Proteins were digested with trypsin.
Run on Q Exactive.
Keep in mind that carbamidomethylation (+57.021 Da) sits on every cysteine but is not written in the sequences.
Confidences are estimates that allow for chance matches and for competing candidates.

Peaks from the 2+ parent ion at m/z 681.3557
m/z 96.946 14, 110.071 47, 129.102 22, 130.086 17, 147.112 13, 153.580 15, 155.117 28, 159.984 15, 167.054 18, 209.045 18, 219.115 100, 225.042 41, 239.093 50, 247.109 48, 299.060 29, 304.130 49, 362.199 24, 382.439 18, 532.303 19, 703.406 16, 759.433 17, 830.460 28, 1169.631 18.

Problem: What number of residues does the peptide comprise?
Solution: Residues: 15.

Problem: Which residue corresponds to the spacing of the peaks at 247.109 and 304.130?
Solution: The gap amounts to 57.021; the matching residue is glycine (G) at residue mass 57.021.

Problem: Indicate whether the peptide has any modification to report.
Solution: Yes, the following: oxidation on M1.

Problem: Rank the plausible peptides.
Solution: M[+15.9949]VGVEAGGLGIASGK 99%

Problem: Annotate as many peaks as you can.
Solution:
m/z 129.102: y1-H2O
m/z 130.086: y1-NH3
m/z 147.112: y1
m/z 219.115: a2
m/z 247.109: b2
m/z 304.130: b3
m/z 362.199: y4
m/z 532.303: y6
m/z 759.433: y9
m/z 830.460: y10